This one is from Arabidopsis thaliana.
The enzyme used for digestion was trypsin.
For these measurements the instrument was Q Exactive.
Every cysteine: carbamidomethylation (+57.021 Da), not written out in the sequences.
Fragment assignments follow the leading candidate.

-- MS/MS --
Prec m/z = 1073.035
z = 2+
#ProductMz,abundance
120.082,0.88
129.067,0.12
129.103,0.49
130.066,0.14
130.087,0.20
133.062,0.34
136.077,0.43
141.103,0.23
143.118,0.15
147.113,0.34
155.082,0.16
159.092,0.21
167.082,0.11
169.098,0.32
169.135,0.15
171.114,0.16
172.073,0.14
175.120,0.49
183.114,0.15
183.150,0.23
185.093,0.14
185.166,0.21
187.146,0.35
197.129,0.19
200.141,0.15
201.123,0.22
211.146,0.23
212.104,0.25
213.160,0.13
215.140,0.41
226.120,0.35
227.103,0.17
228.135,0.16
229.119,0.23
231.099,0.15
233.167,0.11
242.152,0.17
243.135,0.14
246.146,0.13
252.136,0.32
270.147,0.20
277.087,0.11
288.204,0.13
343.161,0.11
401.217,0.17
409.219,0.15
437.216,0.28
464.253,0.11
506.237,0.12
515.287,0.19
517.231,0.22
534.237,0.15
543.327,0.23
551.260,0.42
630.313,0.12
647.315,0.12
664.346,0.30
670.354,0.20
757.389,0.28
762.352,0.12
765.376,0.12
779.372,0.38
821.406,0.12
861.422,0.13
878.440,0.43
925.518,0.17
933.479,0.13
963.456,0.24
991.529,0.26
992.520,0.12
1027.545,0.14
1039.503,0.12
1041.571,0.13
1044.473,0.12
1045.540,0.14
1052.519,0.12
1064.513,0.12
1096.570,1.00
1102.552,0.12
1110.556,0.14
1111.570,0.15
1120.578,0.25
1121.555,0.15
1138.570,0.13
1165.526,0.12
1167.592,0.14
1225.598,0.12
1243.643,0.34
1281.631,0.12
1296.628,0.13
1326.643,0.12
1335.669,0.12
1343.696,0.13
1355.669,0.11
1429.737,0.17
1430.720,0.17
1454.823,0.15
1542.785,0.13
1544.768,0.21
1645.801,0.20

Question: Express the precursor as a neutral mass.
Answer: Multiplying (m/z − 1.00728) by 2 gives a neutral mass of 2144.055 Da.

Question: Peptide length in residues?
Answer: 19 residues in total.

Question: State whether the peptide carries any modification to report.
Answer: None to report.

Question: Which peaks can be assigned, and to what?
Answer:
m/z 175.120: y1
m/z 401.217: y3
m/z 670.354: y6
m/z 757.389: y7
m/z 1096.570: y10
m/z 1243.643: y11
m/z 1645.801: y14
m/z 231.099: b2
m/z 1064.513: precursor-NH3 2+
m/z 252.136: internal PAT-H2O
m/z 270.147: internal PAT
m/z 120.082: imm(F)
m/z 159.092: imm(W)

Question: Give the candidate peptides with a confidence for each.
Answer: TEVGLTDWFPLESPATPER
Match confidence: 99%
Alternatives: nothing close

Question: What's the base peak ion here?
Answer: What appears at m/z 1096.570 is y10, namely the last 10 residues (PLESPATPER), charge 1+.

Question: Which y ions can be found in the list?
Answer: y1, y3, y6, y7, y10, y11 and y14.

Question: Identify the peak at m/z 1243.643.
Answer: At m/z 1243.643: y11, corresponding to the last 11 residues (FPLESPATPER), charge 1+.